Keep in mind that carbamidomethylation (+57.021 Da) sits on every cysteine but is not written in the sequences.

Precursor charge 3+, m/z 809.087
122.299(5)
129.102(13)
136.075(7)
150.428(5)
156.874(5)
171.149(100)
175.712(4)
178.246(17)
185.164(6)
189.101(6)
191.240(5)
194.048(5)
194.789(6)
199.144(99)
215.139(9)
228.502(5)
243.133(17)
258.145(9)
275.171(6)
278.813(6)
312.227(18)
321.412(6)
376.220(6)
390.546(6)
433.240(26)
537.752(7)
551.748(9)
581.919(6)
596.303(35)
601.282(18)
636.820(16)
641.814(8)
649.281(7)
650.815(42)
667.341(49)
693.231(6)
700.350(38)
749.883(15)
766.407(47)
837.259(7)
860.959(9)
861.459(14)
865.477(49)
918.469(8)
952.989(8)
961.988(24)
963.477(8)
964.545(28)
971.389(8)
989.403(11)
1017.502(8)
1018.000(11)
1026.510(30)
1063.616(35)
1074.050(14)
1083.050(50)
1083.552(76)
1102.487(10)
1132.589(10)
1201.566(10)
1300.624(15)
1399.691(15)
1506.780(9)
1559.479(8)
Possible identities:
- VVLESDSKTMEEVVVIAYGTQK	probable
Intensity explained: 32%; Bond coverage: 7 of 21; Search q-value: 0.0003; From protein: TonB-dependent receptor (D2S45_09360, A0A3R8G5D9); Order not shown by the fragments: E4-I16, Q21-K22
Marked peaks:
122.299(5) = unknown
129.102(13) = y(1)-H2O
136.075(7) = imm Y
150.428(5) = unknown
156.874(5) = unknown
171.149(100) = a(2)
175.712(4) = unknown
178.246(17) = unknown
185.164(6) = unknown
189.101(6) = unknown
191.240(5) = unknown
194.048(5) = unknown
194.789(6) = unknown
199.144(99) = b(2)
215.139(9) = unknown
228.502(5) = unknown
243.133(17) = unknown
258.145(9) = y(2)-NH3
275.171(6) = y(2)
278.813(6) = unknown
312.227(18) = b(3)
321.412(6) = unknown
376.220(6) = y(3)
390.546(6) = unknown
433.240(26) = y(4)
537.752(7) = unknown
551.748(9) = unknown
581.919(6) = unknown
596.303(35) = y(5)
601.282(18) = unknown
636.820(16) = unknown
641.814(8) = unknown
649.281(7) = unknown
650.815(42) = unknown
667.341(49) = y(6)
693.231(6) = unknown
700.350(38) = unknown
749.883(15) = unknown
766.407(47) = unknown
837.259(7) = unknown
860.959(9) = unknown
861.459(14) = unknown
865.477(49) = unknown
918.469(8) = unknown
952.989(8) = unknown
961.988(24) = unknown
963.477(8) = unknown
964.545(28) = unknown
971.389(8) = unknown
989.403(11) = unknown
1017.502(8) = unknown
1018.000(11) = unknown
1026.510(30) = unknown
1063.616(35) = unknown
1074.050(14) = unknown
1083.050(50) = unknown
1083.552(76) = unknown
1102.487(10) = unknown
1132.589(10) = unknown
1201.566(10) = b(11)-H2O
1300.624(15) = unknown
1399.691(15) = unknown
1506.780(9) = unknown
1559.479(8) = unknown

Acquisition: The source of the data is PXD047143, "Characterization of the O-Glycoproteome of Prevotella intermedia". The origin of the sample is Prevotella intermedia ATCC 25611 = DSM 20706. Recorded for this sample: strain: ATCC 25611. Protein digestion was performed with trypsin. Acquisition was done on Orbitrap Fusion Lumos.